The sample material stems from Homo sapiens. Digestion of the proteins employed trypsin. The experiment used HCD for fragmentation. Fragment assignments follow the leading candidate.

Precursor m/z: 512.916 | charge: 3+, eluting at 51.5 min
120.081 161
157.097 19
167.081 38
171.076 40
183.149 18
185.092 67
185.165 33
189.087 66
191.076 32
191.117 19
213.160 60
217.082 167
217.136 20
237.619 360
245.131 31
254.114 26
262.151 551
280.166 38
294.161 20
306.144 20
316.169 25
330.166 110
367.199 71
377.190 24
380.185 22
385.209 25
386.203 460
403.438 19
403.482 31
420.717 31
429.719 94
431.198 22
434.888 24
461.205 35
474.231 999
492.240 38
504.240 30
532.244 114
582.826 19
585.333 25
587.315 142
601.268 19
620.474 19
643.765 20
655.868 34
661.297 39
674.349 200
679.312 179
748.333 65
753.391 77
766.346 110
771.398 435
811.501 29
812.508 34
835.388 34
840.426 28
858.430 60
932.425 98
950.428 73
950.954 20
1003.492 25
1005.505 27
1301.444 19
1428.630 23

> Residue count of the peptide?
14 amino acid residues.

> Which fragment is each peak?
120.081 immonium F; 157.097 internal SP-CO; 167.081 internal SP-H2O; 185.092 internal SP; 189.087 a2; 217.082 b2; 217.136 internal LM-CO; 237.619 y4 2+; 245.131 internal LM; 262.151 y2; 294.161 y5 2+; 306.144 internal AFS; 316.169 internal LMA; 330.166 b3; 385.209 internal SPSL; 386.203 y7 2+; 420.717 y8-H2O 2+; 429.719 y8 2+; 431.198 internal DLMA; 461.205 b4; 474.231 y4; 532.244 b5; 587.315 y5; 661.297 b6-H2O; 674.349 y6; 679.312 b6; 748.333 b7-H2O; 753.391 y7-H2O; 766.346 b7; 771.398 y7; 840.426 y8-H2O; 858.430 y8; 932.425 b9-H2O; 950.428 b9; 1005.505 y9

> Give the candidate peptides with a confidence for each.
1) TDLMAFSPSLPDSR, 99%

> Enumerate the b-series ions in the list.
b2, b3, b4, b5, b6, b7 and b9.

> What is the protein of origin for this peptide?
Protocadherin alpha-4 (PCDHA4, Q9UN74), residues 767 to 780.

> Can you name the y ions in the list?
y2, y4, y5, y6, y7, y8 and y9.

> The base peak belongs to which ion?
m/z 474.231 is due to y4, that is, the last 4 residues (PDSR), charge 1+.